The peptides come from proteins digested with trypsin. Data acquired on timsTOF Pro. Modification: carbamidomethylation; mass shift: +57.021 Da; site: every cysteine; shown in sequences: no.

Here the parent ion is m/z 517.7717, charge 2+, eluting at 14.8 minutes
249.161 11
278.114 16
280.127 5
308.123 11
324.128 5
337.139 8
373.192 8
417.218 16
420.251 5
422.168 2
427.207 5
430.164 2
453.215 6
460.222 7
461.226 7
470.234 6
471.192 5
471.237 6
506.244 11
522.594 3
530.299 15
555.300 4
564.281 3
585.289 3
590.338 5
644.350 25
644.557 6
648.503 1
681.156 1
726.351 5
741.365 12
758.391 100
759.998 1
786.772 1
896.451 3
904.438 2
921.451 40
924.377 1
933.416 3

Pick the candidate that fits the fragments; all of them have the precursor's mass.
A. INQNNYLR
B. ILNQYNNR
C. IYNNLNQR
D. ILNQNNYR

Answer C: IYNNLNQR.

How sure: very strong, 99%
Peaks accounted for: y3 at 417.218; y4 at 530.299; y5 at 644.350; y6 at 758.391; y7 at 921.451; y7^2 at 461.226; y6-NH3 at 741.365; y7-NH3 at 904.438; b3-H2O at 373.192; a2 at 249.161; int(YN) at 278.114; int(NLNQ) at 470.234